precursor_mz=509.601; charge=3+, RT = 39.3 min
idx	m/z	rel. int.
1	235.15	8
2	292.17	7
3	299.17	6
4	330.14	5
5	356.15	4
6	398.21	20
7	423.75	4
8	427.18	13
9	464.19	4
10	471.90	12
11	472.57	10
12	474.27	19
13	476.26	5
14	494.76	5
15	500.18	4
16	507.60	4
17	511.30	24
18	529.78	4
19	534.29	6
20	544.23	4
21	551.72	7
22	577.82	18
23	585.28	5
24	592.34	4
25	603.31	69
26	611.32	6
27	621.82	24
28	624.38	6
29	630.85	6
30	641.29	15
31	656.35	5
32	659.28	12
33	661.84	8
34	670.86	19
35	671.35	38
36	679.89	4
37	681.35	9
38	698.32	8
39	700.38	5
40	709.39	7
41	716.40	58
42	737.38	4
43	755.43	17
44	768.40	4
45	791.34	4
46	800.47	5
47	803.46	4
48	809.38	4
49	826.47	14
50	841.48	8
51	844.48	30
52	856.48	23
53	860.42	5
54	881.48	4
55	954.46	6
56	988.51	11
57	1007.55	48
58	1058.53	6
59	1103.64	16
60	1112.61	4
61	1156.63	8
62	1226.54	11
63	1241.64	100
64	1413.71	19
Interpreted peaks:
398.21: y4+
471.90: y13+++
511.30: y5+
529.78: y10++
624.38: y6+
755.43: y7+
856.48: y8+
1058.53: y10+
1413.71: y13+
What it could be: {"IPEEAMTMILHGGK": "90%", "DAVSFYKIEGELR": "5%"}
Elemental formula: C66H111N17O20S2
Intensity explained: 16%
Bonds covered: 7 of 13
Organism: Flavobacterium johnsoniae
Precursor neutral mass: 1525.781 Da
Order not shown by the fragments: P2-E4, A5-M6, H11-K14

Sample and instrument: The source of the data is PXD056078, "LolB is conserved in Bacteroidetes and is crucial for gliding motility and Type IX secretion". The analysed material came from Flavobacterium johnsoniae. The peptides result from digestion with trypsin. The data come from timsTOF Pro.